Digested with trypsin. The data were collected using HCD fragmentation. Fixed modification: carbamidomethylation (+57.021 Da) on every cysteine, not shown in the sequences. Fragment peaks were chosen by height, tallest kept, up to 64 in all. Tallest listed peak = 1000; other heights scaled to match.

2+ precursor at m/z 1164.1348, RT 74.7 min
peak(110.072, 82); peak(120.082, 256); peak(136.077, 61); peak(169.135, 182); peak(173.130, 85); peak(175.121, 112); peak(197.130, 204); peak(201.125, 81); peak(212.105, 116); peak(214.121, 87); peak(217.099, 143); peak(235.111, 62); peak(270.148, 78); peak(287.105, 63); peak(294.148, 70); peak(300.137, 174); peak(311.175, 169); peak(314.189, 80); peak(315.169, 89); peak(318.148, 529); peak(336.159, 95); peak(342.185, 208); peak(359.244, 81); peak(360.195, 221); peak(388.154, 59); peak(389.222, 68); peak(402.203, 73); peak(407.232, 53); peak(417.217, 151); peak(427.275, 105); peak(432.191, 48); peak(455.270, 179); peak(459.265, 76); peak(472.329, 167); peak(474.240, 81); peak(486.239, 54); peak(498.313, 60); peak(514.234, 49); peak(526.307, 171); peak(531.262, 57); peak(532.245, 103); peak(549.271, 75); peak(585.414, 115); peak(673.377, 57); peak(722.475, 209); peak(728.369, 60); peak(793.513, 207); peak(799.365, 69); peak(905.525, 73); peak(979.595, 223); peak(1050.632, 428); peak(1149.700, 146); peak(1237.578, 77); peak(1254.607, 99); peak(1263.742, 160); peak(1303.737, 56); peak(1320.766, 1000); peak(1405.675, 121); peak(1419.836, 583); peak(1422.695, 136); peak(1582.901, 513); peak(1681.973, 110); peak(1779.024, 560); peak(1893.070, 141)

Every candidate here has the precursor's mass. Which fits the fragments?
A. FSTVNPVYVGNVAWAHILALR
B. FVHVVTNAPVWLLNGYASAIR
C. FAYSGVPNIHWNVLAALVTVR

Choice A (FSTVNPVYVGNVAWAHILALR). Matched fragment ions of the b and y series: 19 for A, 2 for B and 1 for C.

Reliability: confident
Assigned peaks:
- H immonium, 110.07
- F immonium, 120.08
- Y immonium, 136.08
- int PV-CO, 169.14
- int TV-CO, 173.13
- y1, 175.12
- int PV, 197.13
- int TV, 201.13
- int NP, 212.11
- int VN, 214.12
- b2-H2O, 217.10
- b2, 235.11
- int VNP, 311.18
- int TVN, 315.17
- b3-H2O, 318.15
- b3, 336.16
- y3, 359.24
- int PVY, 360.20
- int STVN, 402.20
- b4-H2O, 417.22
- int PVYV, 459.27
- y4, 472.33
- int NPVY, 474.24
- b5-H2O, 531.26
- b5-NH3, 532.25
- b5, 549.27
- y5, 585.41
- y6, 722.48
- b7-NH3, 728.37
- y7, 793.51
- y8, 979.60
- y9, 1050.63
- y10, 1149.70
- y11, 1263.74
- y12-NH3, 1303.74
- y12, 1320.77
- y13, 1419.84
- y14, 1582.90
- y15, 1681.97
- y16, 1779.02
- y17, 1893.07